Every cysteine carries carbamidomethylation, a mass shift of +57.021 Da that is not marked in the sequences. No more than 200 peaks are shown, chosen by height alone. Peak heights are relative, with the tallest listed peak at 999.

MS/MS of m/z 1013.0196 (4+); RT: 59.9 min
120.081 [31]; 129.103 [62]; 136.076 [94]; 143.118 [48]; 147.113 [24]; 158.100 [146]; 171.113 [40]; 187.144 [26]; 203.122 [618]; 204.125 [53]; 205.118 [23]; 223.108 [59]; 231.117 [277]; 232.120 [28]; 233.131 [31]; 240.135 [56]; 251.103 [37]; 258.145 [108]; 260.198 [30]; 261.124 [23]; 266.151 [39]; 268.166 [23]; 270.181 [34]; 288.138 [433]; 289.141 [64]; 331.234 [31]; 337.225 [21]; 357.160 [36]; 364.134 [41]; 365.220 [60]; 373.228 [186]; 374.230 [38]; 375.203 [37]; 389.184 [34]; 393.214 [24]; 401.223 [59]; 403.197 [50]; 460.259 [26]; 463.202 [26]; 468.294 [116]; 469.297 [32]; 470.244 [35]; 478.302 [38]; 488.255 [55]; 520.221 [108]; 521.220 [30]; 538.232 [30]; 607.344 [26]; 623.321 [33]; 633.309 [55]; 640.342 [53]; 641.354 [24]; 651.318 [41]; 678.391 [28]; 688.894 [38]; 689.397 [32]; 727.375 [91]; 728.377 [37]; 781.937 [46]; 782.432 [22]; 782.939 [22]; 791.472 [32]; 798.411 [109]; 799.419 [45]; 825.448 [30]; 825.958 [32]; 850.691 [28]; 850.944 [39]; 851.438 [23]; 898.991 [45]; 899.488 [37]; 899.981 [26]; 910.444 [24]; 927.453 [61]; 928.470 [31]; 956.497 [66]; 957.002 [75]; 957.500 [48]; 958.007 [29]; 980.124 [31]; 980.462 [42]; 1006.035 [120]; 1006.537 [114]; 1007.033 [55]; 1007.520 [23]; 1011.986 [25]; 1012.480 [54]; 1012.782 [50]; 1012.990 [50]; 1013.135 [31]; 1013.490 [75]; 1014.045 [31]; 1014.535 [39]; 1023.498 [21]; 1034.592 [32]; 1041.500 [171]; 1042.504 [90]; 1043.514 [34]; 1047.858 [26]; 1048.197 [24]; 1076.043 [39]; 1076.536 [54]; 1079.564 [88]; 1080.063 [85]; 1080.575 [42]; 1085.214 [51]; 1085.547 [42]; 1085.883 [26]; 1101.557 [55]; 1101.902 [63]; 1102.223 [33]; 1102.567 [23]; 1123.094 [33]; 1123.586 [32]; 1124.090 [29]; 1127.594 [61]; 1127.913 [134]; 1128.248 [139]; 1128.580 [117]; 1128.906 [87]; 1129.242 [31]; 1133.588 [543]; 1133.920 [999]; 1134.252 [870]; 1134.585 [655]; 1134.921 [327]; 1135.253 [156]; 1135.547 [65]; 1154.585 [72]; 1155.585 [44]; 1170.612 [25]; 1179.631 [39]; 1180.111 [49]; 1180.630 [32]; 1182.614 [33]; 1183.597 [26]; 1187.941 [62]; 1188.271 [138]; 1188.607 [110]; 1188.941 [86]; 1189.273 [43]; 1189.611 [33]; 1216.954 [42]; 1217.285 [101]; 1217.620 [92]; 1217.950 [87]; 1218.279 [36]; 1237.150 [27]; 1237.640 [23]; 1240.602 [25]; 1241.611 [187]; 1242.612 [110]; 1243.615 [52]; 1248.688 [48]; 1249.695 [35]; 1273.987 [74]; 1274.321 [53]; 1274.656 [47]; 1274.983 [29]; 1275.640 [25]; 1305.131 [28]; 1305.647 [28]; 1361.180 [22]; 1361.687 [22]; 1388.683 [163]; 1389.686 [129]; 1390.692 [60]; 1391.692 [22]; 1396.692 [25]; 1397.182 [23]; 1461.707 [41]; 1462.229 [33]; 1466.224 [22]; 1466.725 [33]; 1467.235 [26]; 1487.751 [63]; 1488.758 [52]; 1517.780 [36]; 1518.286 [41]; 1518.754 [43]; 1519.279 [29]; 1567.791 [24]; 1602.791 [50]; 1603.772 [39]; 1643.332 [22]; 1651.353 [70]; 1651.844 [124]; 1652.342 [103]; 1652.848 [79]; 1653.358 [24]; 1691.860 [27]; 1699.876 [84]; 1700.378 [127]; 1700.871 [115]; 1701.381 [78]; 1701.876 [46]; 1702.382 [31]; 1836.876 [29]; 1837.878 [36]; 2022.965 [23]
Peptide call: MVGLSYPPAVIEALKDVDKWSFDVFSLNEASGDHALK 99%
Chemical formula: C185H282N44O56S; Share of listed intensity explained: 65%; Backbone bonds with an ion: 27 of 36; Measured neutral mass: 4048.049 Da; Order not fixed by the main ion series: M1-V2, P8-V10, I11-E12, L14-K15, D16-D18, S21-F22, G32-D33
Fragment annotation: 1133.920 y31(3+) iso1, 1134.252 y31(3+) iso2, 1134.585 y31(3+) iso3, 203.122 a2, 1133.588 y31(3+), 288.138 b3, 231.117 b2, 1241.611 y12, 373.228 a4, 1041.500 y10, 1388.683 y13, 1188.271 y32(3+) iso1, 1389.686 y13 iso1, 1700.378 y31(2+) iso1, 1651.844 y30(2+) iso1, 468.294 y4, 1700.871 y31(2+) iso2, 1242.612 y12 iso1, 1188.607 y32(3+) iso2, 798.411 y8, 258.145 int. GLS, 1652.342 y30(2+) iso2, 1217.285 y33(3+) iso1, 136.076 immonium Y, 1217.620 y33(3+) iso2, 727.375 y7, 1042.504 y10 iso1, 1217.950 y33(3+) iso3, 1188.941 y32(3+) iso3, 1699.876 y31(2+), 1652.848 y30(2+) iso3, 1701.381 y31(2+) iso3, 1154.585 y11, 1651.353 y30(2+), 289.141 b3 iso1, 1487.751 y14, 1187.941 y32(3+), 129.103 y1-18, 927.453 y9, 1390.692 y13 iso2, 365.220 int. PPAV, 223.108 int. SY-28, 401.223 b4, 240.135 int. GLS-18, 633.309 b6-18, 488.255 b5, 1076.536 y19(2+) iso1, 640.342 y6, 204.125 a2 iso1, 1243.615 y12 iso2, 1488.758 y14 iso1, 1602.791 y15, 143.118 int. GL-28, 799.419 y8 iso1, 1155.585 y11 iso1, 1216.954 y33(3+), 1518.286 y27(2+) iso1, 651.318 b6, 171.113 int. GL, 1076.043 y19(2+), 266.151 int. PPA, 374.230 a4 iso1, 478.302 int. PPAVI, 251.103 int. SY, 728.377 y7 iso1, 1837.878 y17 iso1, 1517.780 y27(2+), 470.244 b5-18, 270.181 int. VGL, 1043.514 y10 iso2, 623.321 y6-17, 469.297 y4 iso1, 233.131 int. YP-28, 331.234 y3, 120.081 immonium F, 260.198 y2, 1836.876 y17, 232.120 b2 iso1, 607.344 int. PPAVIE, 460.259 a5, 1396.692 y25(2+), 1240.602 y22(2+), 147.113 y1, 2022.965 y18, 261.124 int. YP, 268.166 int. PAV, 1361.687 y24(2+) iso1, 1361.180 y24(2+), 1391.692 y13 iso3, 1023.498 y10-18

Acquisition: Species sampled: Homo sapiens. For these spectra the fragmentation method was HCD.